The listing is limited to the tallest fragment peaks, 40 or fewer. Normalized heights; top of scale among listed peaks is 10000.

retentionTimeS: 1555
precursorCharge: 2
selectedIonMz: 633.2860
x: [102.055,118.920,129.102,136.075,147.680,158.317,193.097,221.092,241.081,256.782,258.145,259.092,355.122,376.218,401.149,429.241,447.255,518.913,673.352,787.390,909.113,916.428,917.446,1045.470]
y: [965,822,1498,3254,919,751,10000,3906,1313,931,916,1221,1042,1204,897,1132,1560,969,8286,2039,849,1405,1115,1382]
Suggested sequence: GYEENPEATQK (99%)
Molecular formula: C53H80N14O22 | Precursor mass error: +0.2 ppm | Backbone bonds with an ion: 6 of 10 | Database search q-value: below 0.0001 | Taxon: Bacillus atrophaeus
Identified fragments:
193.097,a2
673.352,y6
221.092,b2
136.075,immonium Y
787.390,y7
447.255,y4
129.102,y1-H2O
916.428,y8
1045.470,y9
241.081,EE-H2O internal
259.092,EE internal
376.218,y3
429.241,y4-H2O
102.055,immonium E
258.145,y2-NH3

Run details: Sample from Bacillus atrophaeus ATCC 9372. Sample conditions: strain: ATCC 9372; material: spores; extract: SDS-PAGE single band, trypsin digest. The digestion used trypsin. Instrument of acquisition: Q Exactive HF.